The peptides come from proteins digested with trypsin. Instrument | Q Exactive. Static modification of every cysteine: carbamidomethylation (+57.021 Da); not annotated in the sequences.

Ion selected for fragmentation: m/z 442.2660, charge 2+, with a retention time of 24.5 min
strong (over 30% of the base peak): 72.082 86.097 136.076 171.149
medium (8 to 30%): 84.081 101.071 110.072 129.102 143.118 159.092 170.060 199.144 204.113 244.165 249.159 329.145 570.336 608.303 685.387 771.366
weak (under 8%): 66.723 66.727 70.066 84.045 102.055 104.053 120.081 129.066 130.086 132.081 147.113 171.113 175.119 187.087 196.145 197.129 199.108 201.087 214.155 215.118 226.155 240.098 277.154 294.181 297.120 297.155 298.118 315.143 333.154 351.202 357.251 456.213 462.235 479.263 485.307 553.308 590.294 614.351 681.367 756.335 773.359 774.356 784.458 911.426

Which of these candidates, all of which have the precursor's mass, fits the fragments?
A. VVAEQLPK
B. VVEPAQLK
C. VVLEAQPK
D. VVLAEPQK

VVAEQLPK (A). In terms of matched b and y ions, the counts are 8 for A, 4 for B, 5 for C and 4 for D.

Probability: 99%
Fragment assignments:
immonium P	70.066
immonium V	72.082
immonium E-H2O	84.045
immonium K-NH3	84.081
immonium L/I	86.097
immonium Q	101.071
immonium E	102.055
y1-H2O	129.102
y1-NH3	130.086
int VA-CO	143.118
y1	147.113
int VA	171.113
a2	171.149
b2	199.144
int AE	201.087
y2-H2O	226.155
y2	244.165
int AEQ	329.145
y3	357.251
y4	485.307
y5	614.351
y6	685.387
y7	784.458
Probable second peptide in the scan: LYEQGFK (2+, m/z 442.73): b2 277.154, y2 294.181, y3 351.202, y4 479.263, y5 608.303, y6 771.366